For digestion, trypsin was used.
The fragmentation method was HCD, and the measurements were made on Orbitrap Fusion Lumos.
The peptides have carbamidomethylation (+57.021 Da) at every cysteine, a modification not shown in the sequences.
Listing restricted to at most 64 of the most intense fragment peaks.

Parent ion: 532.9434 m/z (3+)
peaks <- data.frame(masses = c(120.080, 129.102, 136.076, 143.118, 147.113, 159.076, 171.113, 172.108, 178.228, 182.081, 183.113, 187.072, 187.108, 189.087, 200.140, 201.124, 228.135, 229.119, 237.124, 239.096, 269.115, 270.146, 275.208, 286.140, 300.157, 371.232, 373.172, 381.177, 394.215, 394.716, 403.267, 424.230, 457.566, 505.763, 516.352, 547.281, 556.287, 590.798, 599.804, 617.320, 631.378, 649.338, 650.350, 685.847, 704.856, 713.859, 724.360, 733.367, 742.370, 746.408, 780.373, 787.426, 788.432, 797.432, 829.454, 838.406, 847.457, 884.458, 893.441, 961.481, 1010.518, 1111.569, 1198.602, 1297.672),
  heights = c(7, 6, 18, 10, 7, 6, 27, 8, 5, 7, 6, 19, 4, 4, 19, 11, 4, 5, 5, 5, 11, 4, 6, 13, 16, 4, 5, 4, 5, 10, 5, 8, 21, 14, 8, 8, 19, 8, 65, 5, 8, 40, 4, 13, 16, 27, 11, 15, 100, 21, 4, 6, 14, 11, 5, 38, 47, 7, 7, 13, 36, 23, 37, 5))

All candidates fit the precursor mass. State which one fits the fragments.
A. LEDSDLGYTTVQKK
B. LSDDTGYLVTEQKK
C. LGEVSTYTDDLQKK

It is C, LGEVSTYTDDLQKK.

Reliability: confident
Peaks accounted for: 147.113 y1 | 275.208 y2 | 403.267 y3 | 516.352 y4 | 631.378 y5 | 746.408 y6 | 847.457 y7 | 424.230 y7++ | 1010.518 y8 | 505.763 y8++ | 1111.569 y9 | 556.287 y9++ | 1198.602 y10 | 599.804 y10++ | 1297.672 y11 | 649.338 y11++ | 713.859 y12++ | 742.370 y13++ | 171.113 b2 | 300.157 b3 | 129.102 y1-H2O | 547.281 y9-H2O++ | 590.798 y10-H2O++ | 704.856 y12-H2O++ | 733.367 y13-H2O++ | 143.118 a2 | 159.076 int. GE-CO | 187.072 int. GE | 187.108 int. VS | 189.087 int. ST | 201.124 int. EV-CO | 229.119 int. EV | 286.140 int. GEV | 373.172 int. GEVS | 136.076 imm Y